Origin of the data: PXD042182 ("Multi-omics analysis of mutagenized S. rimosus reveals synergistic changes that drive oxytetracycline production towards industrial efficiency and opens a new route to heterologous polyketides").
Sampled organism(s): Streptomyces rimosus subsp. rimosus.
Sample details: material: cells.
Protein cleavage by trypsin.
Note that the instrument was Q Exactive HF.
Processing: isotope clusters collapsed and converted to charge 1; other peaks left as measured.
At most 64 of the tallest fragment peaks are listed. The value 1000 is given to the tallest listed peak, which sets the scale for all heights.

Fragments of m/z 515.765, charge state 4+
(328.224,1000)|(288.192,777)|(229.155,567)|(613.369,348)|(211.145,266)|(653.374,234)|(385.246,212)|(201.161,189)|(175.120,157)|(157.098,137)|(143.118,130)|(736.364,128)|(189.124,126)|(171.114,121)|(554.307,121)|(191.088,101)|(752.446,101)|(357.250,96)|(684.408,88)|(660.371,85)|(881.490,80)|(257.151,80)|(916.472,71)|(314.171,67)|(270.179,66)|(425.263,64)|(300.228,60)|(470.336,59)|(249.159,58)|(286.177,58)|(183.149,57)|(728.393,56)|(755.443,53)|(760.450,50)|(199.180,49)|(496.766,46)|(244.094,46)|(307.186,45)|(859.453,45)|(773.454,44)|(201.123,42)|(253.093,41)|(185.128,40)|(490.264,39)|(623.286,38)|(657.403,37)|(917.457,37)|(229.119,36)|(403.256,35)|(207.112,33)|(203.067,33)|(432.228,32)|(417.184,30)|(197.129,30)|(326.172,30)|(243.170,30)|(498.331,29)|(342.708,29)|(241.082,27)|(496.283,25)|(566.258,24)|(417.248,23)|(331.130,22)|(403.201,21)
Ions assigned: 175.12 (y1 +R); 425.26 (y3 +HL); 554.31 (y4 +E); 653.37 (y5 +V); 752.45 (y6 +V); 881.49 (y7 +E); 917.46 (y16²⁺); 736.36 (b7); 496.77 (y8-NH3²⁺); 199.18 (a2)
Putative peptide: LLDHEAGLSDQEVVEHLR
Conf.: very likely, 90%
PTMs: none | Chemical formula: C88H142N26O31 | Backbone bonds with an ion: 8 of 17 | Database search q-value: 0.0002 | Protein: Cholestanetriol 26-monooxygenase (vdh1, A0ABY3YRP2) | Organism: Streptomyces rimosus | Observed mass: 2059.031 Da